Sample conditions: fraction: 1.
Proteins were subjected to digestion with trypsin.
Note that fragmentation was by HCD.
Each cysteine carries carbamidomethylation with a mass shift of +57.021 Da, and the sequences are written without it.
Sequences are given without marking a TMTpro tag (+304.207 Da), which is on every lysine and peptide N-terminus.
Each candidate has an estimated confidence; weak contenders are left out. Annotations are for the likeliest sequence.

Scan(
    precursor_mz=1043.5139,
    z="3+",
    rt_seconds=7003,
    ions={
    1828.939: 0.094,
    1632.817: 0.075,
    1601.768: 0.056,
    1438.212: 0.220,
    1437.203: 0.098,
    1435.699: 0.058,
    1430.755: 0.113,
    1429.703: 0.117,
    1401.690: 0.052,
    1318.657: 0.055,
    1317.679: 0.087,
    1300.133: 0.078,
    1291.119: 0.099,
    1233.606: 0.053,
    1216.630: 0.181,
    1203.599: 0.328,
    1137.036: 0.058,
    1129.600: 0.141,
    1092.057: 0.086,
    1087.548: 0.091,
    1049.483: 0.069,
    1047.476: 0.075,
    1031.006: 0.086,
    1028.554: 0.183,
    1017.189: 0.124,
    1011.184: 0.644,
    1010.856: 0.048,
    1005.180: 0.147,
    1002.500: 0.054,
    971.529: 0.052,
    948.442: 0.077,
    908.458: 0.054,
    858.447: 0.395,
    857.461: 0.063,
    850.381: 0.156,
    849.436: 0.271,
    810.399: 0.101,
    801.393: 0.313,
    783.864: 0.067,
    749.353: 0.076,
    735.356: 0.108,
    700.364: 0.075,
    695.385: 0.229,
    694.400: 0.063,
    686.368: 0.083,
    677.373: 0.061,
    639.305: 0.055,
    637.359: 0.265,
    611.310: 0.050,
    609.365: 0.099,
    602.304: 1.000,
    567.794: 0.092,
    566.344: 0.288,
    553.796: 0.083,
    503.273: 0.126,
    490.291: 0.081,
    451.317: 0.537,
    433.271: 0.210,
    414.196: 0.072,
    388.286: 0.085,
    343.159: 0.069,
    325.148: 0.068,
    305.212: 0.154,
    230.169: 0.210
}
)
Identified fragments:
451.32	y1+
566.34	y2+
694.40	y3+
857.46	y4+
433.27	b1+
490.29	b2+
637.36	b3+
849.44	b5+
503.27	b6++
567.79	b7++
749.35	b10++
850.38	b12++
677.37	y3-NH3+
1203.60	b8-H3PO4+
602.30	b8-H3PO4++
700.36	b10-H3PO4++
783.86	b11-H2O++
1601.77	b12-H3PO4+
801.39	b12-H3PO4++
908.46	b14-H3PO4++
948.44	b14-H2O++
1002.50	b16-H3PO4++
1031.01	b17-H3PO4++
1087.55	b18-H3PO4++
609.37	a3+
1010.86	precursor-H3PO4+++
305.21	intact tag
Proposed sequence: QGFPDRES[+79.9663]PVSDLTSTGLYQDK, 99%
Mods: phosphorylation on S8
Error: -5.2 ppm
Intensity explained: 51%
Observed mass: 3127.520 Da
Order taken from the database: P4-D5, S8-V10, S11-D12, L13-L18